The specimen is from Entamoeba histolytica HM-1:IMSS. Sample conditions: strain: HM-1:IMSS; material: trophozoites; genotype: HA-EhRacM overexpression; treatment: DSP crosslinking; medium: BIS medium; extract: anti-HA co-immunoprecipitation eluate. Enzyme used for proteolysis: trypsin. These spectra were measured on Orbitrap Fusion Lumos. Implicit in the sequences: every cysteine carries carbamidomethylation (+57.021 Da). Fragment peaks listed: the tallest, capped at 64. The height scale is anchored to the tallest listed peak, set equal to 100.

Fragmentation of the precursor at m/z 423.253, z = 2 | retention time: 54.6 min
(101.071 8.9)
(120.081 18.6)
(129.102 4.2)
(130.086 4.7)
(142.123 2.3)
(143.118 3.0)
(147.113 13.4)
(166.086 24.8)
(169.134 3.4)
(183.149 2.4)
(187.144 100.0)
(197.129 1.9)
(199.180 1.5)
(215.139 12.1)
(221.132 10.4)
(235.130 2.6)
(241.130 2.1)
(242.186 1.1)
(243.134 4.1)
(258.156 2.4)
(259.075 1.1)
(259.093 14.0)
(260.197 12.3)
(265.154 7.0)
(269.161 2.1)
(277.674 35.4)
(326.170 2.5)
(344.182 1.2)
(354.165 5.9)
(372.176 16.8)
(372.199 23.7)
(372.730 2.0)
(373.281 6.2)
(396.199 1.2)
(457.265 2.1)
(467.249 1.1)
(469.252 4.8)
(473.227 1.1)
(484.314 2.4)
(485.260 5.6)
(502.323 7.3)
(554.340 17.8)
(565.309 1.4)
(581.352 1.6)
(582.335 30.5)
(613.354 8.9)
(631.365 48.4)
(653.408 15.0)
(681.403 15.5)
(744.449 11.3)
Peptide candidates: {"TLEELIK": "95%"}
PTMs: none
Chemical formula: C38H68N8O13
Matched intensity: 54%
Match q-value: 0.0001
Assigned peaks:
y1-18: 129.102
y1-17: 130.086
y1: 147.113
a2: 187.144
b2-18: 197.129
b2: 215.139
y2-18: 242.186
internal LE: 243.134
internal EE: 259.093
y2: 260.197
b3-18: 326.170
b3: 344.182
internal LEE-18: 354.165
internal LEE: 372.176
y6^2: 372.730
y3: 373.281
b4: 473.227
y4-18: 484.314
internal LEEL: 485.260
y4: 502.323
y5-18: 613.354
y5: 631.365
y6: 744.449